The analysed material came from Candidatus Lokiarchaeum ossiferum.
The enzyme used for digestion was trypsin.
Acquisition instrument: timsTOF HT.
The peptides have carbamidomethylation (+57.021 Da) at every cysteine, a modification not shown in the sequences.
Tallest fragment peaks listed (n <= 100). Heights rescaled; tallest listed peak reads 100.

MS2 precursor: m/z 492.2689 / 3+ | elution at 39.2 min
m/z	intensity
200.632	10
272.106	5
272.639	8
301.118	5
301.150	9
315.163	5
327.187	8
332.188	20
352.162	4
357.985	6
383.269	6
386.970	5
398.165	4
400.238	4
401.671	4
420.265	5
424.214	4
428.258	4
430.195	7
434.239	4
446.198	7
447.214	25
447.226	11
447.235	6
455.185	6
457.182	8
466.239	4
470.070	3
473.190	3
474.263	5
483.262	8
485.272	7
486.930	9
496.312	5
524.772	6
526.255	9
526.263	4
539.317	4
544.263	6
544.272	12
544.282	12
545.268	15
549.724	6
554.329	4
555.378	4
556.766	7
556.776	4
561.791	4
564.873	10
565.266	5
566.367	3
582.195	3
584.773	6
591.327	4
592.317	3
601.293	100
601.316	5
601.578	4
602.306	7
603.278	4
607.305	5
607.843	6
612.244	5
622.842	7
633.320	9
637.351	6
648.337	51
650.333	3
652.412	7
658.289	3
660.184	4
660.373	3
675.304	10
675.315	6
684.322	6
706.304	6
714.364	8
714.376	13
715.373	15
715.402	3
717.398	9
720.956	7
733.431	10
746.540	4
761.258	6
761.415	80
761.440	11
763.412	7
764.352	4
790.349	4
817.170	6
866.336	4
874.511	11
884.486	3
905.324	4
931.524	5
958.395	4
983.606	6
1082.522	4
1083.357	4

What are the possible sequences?
KGEIYGLLGPN(+0.98)GAGK, firm

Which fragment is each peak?
  332.188 y(4)
  447.214 y(5)
  544.272 y(6)
  272.639 y(6)^2
  601.293 y(7)
  301.150 y(7)^2
  714.376 y(8)
  884.486 y(10)
  315.163 b(3)
  428.258 b(4)
  648.337 b(6)
  761.415 b(7)
  874.511 b(8)
  931.524 b(9)
  430.195 y(5)-NH3
  434.239 y(10)-NH3^2
  398.165 internal PN(+0.98)GAG

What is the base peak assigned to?
The signal at m/z 601.293 is annotated y(7): the last 7 residues (GPNGAGK), charge 1+.

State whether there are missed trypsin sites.
Missed cleavages: 1; C-terminal to K1.